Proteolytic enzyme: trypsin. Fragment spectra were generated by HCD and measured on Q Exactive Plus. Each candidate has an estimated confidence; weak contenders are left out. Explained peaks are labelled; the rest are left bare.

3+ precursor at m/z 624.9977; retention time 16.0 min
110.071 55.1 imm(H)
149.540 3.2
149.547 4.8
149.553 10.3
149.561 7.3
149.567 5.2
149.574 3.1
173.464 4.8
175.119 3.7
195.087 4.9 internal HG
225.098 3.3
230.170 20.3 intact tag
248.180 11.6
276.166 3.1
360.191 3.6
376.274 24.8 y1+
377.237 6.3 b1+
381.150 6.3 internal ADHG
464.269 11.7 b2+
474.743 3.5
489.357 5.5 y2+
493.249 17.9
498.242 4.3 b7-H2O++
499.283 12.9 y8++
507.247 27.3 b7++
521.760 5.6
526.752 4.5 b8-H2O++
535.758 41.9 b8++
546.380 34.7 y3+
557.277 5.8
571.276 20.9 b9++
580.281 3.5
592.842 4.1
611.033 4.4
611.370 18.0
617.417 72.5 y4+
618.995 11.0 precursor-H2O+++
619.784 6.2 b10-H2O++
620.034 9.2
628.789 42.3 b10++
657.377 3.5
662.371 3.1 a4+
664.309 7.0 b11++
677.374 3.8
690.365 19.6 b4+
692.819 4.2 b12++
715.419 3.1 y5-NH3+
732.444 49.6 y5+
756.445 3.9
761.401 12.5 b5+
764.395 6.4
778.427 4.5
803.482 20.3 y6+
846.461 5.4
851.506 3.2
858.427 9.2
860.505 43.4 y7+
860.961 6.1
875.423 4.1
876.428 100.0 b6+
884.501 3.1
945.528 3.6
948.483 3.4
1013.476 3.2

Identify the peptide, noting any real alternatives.
[+229.1629]-FSPEADHGAN[+0.9840]AGLK[+229.1629]
Certainty: 0.99

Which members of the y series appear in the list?
y1, y2, y3, y4, y5, y6, y7 and y8.

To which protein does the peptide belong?
Peroxidase (CTHT_0054130, G0SBM7, Chaetomium thermophilum), residues 137 to 150.